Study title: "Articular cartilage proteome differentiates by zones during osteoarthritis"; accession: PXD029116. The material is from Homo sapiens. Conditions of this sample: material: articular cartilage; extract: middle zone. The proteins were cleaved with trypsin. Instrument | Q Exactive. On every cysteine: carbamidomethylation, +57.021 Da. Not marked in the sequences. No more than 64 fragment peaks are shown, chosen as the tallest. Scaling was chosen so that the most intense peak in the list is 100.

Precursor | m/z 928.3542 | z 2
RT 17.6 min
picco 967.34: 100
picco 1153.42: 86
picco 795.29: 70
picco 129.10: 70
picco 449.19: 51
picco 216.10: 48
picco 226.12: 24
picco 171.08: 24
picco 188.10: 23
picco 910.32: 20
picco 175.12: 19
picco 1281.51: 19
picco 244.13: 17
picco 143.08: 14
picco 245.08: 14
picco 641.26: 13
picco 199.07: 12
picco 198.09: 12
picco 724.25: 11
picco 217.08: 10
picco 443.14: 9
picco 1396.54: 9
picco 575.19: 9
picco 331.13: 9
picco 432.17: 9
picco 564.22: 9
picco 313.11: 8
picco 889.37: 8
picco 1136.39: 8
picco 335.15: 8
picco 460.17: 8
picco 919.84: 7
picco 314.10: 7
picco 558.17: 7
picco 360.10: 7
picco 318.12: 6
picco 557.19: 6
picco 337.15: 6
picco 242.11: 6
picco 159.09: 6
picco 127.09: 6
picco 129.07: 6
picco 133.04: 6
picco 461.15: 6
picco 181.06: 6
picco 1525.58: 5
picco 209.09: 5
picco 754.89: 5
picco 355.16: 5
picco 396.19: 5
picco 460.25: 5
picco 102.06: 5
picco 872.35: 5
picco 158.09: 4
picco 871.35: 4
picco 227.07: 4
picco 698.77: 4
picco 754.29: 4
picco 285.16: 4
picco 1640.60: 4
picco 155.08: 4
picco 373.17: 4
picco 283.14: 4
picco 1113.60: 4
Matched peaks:
- y1, 175.12
- y2, 335.15
- y3, 449.19
- y4, 564.22
- y5, 724.25
- y6, 795.29
- y7, 910.32
- y8, 967.34
- y9, 1153.42
- y10, 1281.51
- y10^2+, 641.26
- y11, 1396.54
- y11^2+, 698.77
- y12, 1525.58
- y13, 1640.60
- b2, 216.10
- b3, 331.13
- b4, 460.17
- b5, 575.19
- b7, 889.37
- y1-NH3, 158.09
- y2-NH3, 318.12
- y3-NH3, 432.17
- y9-NH3, 1136.39
- y12-H2O^2+, 754.29
- b2-H2O, 198.09
- b2-NH3, 199.07
- b3-H2O, 313.11
- b3-NH3, 314.10
- b4-NH3, 443.14
- b5-H2O, 557.19
- b5-NH3, 558.17
- b7-NH3, 872.35
- a2, 188.10
- p-NH3^2+, 919.84
- int TD, 217.08
- int DE-H2O, 227.07
- int DK, 244.13
- int DE, 245.08
- int EDK-H2O, 355.16
- int DED, 360.10
- int EDK, 373.17
- int TDED, 461.15
- immonium E, 102.06
- immonium C(cam), 133.04
- immonium W, 159.09
Possible sequences:
  NTDEDKWGDACDNCR (0.99)
Chemical formula: C71H106N24O31S2; Monoisotopic mass: 1854.6897 Da; Error: +2.2 ppm; Share of listed intensity explained: 78%; Protein match: Cartilage oligomeric matrix protein (COMP, P49747); Residues: 338-352; Taxon: Homo sapiens; Neutral mass: 1854.694 Da